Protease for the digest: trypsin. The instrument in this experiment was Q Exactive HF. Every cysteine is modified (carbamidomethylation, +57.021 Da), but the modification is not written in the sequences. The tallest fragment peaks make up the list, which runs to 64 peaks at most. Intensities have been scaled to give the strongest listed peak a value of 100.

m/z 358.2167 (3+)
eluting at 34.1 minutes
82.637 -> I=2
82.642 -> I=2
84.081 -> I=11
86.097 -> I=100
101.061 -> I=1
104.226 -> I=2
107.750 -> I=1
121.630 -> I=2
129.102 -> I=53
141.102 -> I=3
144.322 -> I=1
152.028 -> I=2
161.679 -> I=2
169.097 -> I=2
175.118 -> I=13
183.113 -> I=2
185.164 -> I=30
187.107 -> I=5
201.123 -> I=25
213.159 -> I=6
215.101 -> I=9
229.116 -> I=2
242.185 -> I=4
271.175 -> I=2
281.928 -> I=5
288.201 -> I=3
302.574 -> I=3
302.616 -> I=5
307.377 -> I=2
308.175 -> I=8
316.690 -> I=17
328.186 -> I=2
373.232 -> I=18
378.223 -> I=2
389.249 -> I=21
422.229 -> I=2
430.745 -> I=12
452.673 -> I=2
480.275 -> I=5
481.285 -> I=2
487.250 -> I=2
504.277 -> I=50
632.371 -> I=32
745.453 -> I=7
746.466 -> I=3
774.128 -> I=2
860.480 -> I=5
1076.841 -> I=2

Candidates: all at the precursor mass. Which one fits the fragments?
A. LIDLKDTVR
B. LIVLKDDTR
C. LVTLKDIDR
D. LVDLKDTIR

D, namely LVDLKDTIR. How many b and y ions match? 2 for A, 2 for B, 5 for C and 13 for D.

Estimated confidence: 99%
Labelled peaks:
m/z 84.081: Imm-K-NH3
m/z 86.097: Imm-L/I
m/z 175.118: y1
m/z 185.164: a2
m/z 187.107: int. VD-CO
m/z 201.123: int. DL-CO
m/z 213.159: b2
m/z 215.101: int. VD
m/z 229.116: int. DL
m/z 242.185: int. LK
m/z 271.175: y2-NH3
m/z 288.201: y2
m/z 308.175: y5-NH3^2+
m/z 316.690: y5^2+
m/z 328.186: b3
m/z 373.232: y6^2+
m/z 389.249: y3
m/z 422.229: y7-NH3^2+
m/z 430.745: y7^2+
m/z 480.275: y8^2+
m/z 487.250: y4-NH3
m/z 504.277: y4
m/z 632.371: y5
m/z 745.453: y6
m/z 860.480: y7